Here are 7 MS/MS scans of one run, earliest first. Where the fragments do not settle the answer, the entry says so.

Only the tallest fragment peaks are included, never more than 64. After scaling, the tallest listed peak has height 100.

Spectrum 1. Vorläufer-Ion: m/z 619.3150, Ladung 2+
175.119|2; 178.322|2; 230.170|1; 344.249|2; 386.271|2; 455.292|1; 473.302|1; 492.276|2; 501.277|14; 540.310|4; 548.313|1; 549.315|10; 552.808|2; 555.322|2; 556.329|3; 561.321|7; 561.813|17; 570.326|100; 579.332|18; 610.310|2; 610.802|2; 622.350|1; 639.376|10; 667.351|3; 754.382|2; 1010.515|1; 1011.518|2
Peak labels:
- 175.119: y1 +R
- 501.277: y5
- 386.271: b1 +[TMT6plex]-R
- 473.302: b2 +S
- 667.351: y7-H3PO4
- 754.382: y8-H3PO4
- 455.292: b2-H2O
- 639.376: b4-H3PO4
- 570.326: precursor-H3PO4++
- 610.310: precursor-H2O++
- 610.802: precursor-NH3++
- 230.170: tag ion
Interpretation: [TMT6plex]-RSPS[Phospho]PGATR 0.95
Monoisotopic mass: 1236.6179 Da

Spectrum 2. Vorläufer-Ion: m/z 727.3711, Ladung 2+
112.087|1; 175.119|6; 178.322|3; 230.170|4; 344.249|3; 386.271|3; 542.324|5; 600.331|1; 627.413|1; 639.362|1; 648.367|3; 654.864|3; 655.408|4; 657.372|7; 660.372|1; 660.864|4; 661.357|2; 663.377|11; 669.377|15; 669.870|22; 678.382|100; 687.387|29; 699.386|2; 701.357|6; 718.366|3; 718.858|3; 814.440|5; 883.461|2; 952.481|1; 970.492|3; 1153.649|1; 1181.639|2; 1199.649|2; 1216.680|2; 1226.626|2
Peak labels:
- 175.119: y1 +R
- 701.357: y6
- 814.440: y7 +L
- 386.271: b1 +[TMT6plex]-R
- 883.461: y8-H3PO4
- 970.492: y9-H3PO4
- 542.324: b3-H3PO4
- 655.408: b4-H3PO4
- 1181.639: b9-H3PO4
- 678.382: precursor-H3PO4++
- 718.366: precursor-H2O++
- 718.858: precursor-NH3++
- 112.087: imm(R-NH3)
- 230.170: tag ion
Interpretation: [TMT6plex]-RSS[Phospho]LPVSNER 0.90; else [TMT6plex]-RS[Phospho]SLPVSNER 0.10
Localization is not certain.
Monoisotopic mass: 1452.7289 Da

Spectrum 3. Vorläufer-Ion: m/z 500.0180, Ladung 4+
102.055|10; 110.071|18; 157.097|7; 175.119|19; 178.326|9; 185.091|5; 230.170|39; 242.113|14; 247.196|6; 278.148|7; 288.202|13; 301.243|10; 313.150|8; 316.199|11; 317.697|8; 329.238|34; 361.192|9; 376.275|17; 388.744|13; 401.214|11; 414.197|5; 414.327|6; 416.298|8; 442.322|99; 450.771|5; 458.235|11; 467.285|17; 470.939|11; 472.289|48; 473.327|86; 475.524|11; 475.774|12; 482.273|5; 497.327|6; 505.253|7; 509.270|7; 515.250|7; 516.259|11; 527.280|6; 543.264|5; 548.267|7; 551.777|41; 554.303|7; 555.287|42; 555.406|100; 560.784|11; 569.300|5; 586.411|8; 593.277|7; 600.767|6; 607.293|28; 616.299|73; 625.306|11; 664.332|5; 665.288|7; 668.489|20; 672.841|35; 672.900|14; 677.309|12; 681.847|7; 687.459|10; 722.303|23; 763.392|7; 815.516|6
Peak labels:
- 175.119: y1 +R
- 401.214: y3 +PE
- 458.235: y4 +G
- 555.287: y5 +P
- 278.148: y5++
- 600.767: y10++
- 665.288: y11++ +E
- 329.238: b1 +[TMT6plex]-V
- 442.322: b2 +L
- 555.406: b3 +L
- 668.489: b4 +L
- 516.259: y9-H3PO4++
- 551.777: y10-H3PO4++
- 616.299: y11-H3PO4++
- 672.841: y12-H3PO4++
- 672.900: b10-H3PO4++
- 301.243: a1
- 414.327: a2
- 475.524: precursor-H3PO4++++
- 102.055: imm(E)
- 110.071: imm(H)
- 230.170: tag ion
- 475.774: precursor-H3PO4++++ isotope
Interpretation: [TMT6plex]-VLLLEANRHS[Phospho]PGPER 0.99
Monoisotopic mass: 1996.0458 Da

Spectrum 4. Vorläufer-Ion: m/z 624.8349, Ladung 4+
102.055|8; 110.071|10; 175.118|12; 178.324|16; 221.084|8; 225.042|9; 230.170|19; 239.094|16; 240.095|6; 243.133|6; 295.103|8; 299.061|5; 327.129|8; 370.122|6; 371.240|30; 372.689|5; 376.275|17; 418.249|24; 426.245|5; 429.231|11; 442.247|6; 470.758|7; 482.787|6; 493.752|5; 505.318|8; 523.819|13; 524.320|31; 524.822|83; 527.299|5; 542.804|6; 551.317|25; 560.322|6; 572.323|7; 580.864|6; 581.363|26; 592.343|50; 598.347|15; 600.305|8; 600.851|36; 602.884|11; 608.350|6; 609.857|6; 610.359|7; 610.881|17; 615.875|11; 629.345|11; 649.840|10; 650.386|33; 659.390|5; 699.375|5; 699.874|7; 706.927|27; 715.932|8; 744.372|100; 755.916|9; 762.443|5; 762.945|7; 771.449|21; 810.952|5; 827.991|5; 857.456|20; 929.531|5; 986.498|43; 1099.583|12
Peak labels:
- 175.118: y1 +R
- 371.240: y3 +PV
- 600.305: y10++
- 649.840: y11++ +V
- 699.375: y12++ +V
- 755.916: y13++ +L
- 418.249: b2 +[TMT6plex]-ST
- 572.323: b4 +PG
- 629.345: b5 +G
- 744.372: b6 +D
- 857.456: b7 +L
- 986.498: b8 +E
- 1099.583: b9 +L
- 608.350: y6-H3PO4
- 426.245: y8-H3PO4++
- 482.787: y9-H3PO4++
- 551.317: y10-H3PO4++
- 600.851: y11-H3PO4++
- 650.386: y12-H3PO4++
- 706.927: y13-H3PO4++
- 771.449: y14-H3PO4++
- 827.991: y15-H3PO4++
- 243.133: int. LE
- 327.129: int. PGGD
- 102.055: imm(E)
- 110.071: imm(H)
- 230.170: tag ion
- 699.874: y12++ isotope
Interpretation: [TMT6plex]-STPGGDLELVVHLSRPGT[Phospho]PVR 0.80; else [TMT6plex]-STPGGDLELVVHLS[Phospho]RPGTPVR 0.20
Localization is not certain.

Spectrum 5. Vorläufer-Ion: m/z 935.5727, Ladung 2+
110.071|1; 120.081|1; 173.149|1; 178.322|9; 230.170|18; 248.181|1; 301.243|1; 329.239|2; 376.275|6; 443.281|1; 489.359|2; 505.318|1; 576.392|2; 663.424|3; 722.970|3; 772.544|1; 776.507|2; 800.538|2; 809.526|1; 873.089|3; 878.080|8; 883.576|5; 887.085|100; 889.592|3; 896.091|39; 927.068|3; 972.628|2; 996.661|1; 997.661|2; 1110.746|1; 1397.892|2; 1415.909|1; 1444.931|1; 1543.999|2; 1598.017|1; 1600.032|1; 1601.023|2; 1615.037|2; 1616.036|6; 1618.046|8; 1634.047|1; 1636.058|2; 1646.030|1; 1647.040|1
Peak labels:
- 376.275: y1 +K[TMT6plex]
- 489.359: y2 +L
- 576.392: y3 +S
- 663.424: y4 +S
- 776.507: y5 +L
- 889.592: y6 +L
- 329.239: b1 +[TMT6plex]-V
- 443.281: b2 +N
- 800.538: b3 +K[TMT6plex]
- 972.628: y7-H3PO4
- 883.576: b4-H3PO4
- 996.661: b5-H3PO4
- 301.243: a1
- 772.544: a3
- 230.170: tag ion
- 997.661: b5-H3PO4 isotope
Interpretation: [TMT6plex]-VNK[TMT6plex]T[Phospho]LLSSLK[TMT6plex] 0.90
Monoisotopic mass: 1869.1309 Da

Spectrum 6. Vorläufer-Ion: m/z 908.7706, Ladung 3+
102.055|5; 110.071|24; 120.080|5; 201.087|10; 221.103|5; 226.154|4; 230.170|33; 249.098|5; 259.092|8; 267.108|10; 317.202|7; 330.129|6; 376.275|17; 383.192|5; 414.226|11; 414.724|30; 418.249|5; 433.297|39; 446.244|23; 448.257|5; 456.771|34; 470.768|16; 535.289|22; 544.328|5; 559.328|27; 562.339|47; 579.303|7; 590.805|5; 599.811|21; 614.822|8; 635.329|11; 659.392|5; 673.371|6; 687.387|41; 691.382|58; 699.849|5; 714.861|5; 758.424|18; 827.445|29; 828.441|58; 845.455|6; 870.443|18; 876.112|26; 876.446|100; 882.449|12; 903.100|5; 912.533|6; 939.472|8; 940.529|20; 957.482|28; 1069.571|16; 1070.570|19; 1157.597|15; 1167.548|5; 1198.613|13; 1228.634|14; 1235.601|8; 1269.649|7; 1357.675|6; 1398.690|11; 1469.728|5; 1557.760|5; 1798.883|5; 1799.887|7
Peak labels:
- 376.275: y1 +K[TMT6plex]
- 433.297: y2 +G
- 562.339: y3 +E
- 691.382: y4 +E
- 828.441: y5 +H
- 414.724: y5++
- 957.482: y6 +E
- 1070.570: y7 +L
- 1157.597: y8 +S
- 579.303: y8++
- 1228.634: y9 +A
- 614.822: y9++
- 1357.675: y10 +E
- 714.861: y11++ +A
- 1557.760: y12 +E
- 1799.887: y14 +LE
- 317.202: b1 +[TMT6plex]-S
- 446.244: b2 +E
- 559.328: b3 +L
- 687.387: b4 +Q
- 758.424: b5 +A
- 1167.548: b8 +S[Phospho]LE
- 544.328: y3-H2O
- 673.371: y4-H2O
- 939.472: y6-H2O
- 827.445: b6-H3PO4
- 940.529: b7-H3PO4
- 1069.571: b8-H3PO4
- 1198.613: b9-H3PO4
- 1269.649: b10-H3PO4
- 1398.690: b11-H3PO4
- 1469.728: b12-H3PO4
- 1798.883: b15-H3PO4
- 418.249: a2
- 659.392: a4
- 876.112: precursor-H3PO4+++
- 903.100: precursor-NH3+++
- 201.087: int. EA
- 249.098: int. EH-H2O
- 259.092: int. EE
- 267.108: int. EH
- 330.129: int. EEA
- 102.055: imm(E)
- 110.071: imm(H)
- 230.170: tag ion
Interpretation: [TMT6plex]-SELQAS[Phospho]LEEAEASLEHEEGK[TMT6plex] 0.99
Monoisotopic mass: 2723.2944 Da

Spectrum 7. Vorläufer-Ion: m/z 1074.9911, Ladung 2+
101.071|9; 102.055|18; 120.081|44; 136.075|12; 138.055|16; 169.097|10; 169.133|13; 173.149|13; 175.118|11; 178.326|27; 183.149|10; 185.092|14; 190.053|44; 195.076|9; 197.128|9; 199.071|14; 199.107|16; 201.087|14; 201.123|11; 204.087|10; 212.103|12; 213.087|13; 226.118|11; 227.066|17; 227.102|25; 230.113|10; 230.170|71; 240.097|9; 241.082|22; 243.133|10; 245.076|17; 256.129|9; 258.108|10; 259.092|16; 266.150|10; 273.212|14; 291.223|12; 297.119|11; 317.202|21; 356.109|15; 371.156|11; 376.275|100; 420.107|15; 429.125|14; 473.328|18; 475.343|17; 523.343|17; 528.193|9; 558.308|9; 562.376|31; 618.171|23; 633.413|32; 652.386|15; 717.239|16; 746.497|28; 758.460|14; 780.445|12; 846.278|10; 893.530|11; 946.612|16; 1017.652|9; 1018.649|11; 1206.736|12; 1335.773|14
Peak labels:
- 376.275: y1 +K[TMT6plex]
- 475.343: y2 +V
- 562.376: y3 +S
- 633.413: y4 +A
- 746.497: y5 +L
- 946.612: y7 +SI
- 1017.652: y8 +A
- 190.053: b1 +[Acetyl]-M[Oxidation]
- 420.107: b3 +DD
- 241.082: b2-CH4SO
- 356.109: b3-CH4SO
- 618.171: b5-H3PO4
- 717.239: b6-H3PO4
- 846.278: b7-H3PO4
- 102.055: imm(E)
- 230.170: tag ion
- 1018.649: y8 isotope
Interpretation: [Acetyl]-M[Oxidation]DDS[Phospho]EVESTASILASVK[TMT6plex] 0.85; else [Acetyl]-M[Oxidation]DDSEVES[Phospho]TASILASVK[TMT6plex] 0.10
Localization is not certain.
Monoisotopic mass: 2147.9748 Da

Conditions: This one is from Mus musculus. Sample details: strain: C57BL/6J; material: quadriceps muscle; extract: TiO2 phosphopeptide enrichment (acetyl-lysine flow-through); sex: female; mixed groups: young, aged, aged + Corylin, pooled reference. Enzyme: trypsin. Acquired on Orbitrap Fusion Lumos.